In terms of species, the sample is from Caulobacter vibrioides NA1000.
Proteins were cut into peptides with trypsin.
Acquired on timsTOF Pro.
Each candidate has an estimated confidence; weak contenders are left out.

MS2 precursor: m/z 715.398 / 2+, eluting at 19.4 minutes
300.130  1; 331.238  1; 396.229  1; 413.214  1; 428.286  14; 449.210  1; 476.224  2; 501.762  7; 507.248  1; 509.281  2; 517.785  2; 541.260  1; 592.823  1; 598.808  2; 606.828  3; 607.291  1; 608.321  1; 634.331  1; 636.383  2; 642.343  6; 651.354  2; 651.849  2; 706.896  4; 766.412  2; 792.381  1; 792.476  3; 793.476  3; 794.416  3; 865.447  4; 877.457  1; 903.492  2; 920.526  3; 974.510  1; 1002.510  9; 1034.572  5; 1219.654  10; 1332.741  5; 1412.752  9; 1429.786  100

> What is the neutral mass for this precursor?
1428.781 Da, calculated as (m/z − 1.00728) × 2.

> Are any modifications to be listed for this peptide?
The answer is no.

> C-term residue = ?
K, that is, lysine.

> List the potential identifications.
PIGQNQGVAHPLAK, probability 0.99

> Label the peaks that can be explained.
300.130 -> int. GQN | 331.238 -> y3 | 396.229 -> b4 | 413.214 -> int. IGQN | 428.286 -> y4 | 501.762 -> b10^2 | 509.281 -> y10-NH3^2 | 517.785 -> y10^2 | 606.828 -> b12^2 | 636.383 -> y6 | 642.343 -> b13^2 | 706.896 -> p-NH3^2 | 792.476 -> y8 | 794.416 -> b8 | 865.447 -> b9 | 903.492 -> y9-NH3 | 920.526 -> y9 | 974.510 -> a10 | 1002.510 -> b10 | 1034.572 -> y10 | 1219.654 -> y12 | 1332.741 -> y13 | 1429.786 -> p

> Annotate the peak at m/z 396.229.
m/z 396.229 is identified as b4, representing the first 4 residues (PIGQ), charge 1+.

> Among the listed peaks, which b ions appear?
b4, b8, b9, b10, b12 and b13.

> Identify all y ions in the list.
y3, y4, y6, y8, y9, y10, y12 and y13.